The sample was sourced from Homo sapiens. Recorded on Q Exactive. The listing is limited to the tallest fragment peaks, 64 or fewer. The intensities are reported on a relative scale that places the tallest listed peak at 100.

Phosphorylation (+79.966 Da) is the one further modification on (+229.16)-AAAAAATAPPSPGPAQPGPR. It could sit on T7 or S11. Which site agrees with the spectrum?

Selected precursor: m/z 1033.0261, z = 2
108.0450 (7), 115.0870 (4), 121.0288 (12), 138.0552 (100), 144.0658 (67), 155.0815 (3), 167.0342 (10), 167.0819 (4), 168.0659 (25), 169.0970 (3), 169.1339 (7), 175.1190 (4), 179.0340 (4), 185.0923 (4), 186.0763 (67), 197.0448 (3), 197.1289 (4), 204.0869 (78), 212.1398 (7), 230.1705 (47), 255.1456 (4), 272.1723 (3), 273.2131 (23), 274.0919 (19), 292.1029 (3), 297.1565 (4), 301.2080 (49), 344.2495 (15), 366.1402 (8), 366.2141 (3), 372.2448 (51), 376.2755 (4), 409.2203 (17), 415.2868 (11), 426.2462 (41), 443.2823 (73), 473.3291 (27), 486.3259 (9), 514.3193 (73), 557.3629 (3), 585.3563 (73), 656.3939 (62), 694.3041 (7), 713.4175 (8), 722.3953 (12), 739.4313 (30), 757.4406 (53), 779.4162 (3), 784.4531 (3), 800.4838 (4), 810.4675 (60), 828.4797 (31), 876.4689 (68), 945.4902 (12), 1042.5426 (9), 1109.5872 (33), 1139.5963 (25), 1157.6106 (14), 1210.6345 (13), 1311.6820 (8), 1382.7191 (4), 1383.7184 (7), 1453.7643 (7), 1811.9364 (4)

Judged by b7 at 757.4406 and b8 at 828.4797, the fit is to S11 and not to T7. The modification is located at S11, i.e. (+229.16)-AAAAAATAPPS(+79.97)PGPAQPGPR.

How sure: 0.99
Peak labels: 155.0815 internal PG, 169.0970 internal AP, 175.1190 y1, 230.1705 intact tag, 255.1456 y2-NH3, 272.1723 y2, 273.2131 a1, 297.1565 internal PAQ, 301.2080 b1, 344.2495 a2, 372.2448 b2, 409.2203 y4-NH3, 415.2868 a3, 426.2462 y4, 443.2823 b3, 486.3259 a4, 514.3193 b4, 557.3629 a5, 585.3563 b5, 656.3939 b6, 722.3953 y7, 739.4313 b7-H2O, 757.4406 b7, 779.4162 y8, 800.4838 a8, 810.4675 b8-H2O, 828.4797 b8, 876.4689 y9, 945.4902 y10-H3PO4, 1042.5426 y11-H3PO4, 1139.5963 y12-H3PO4, 1210.6345 y13-H3PO4, 1311.6820 y14-H3PO4, 1382.7191 y15-H3PO4, 1453.7643 y16-H3PO4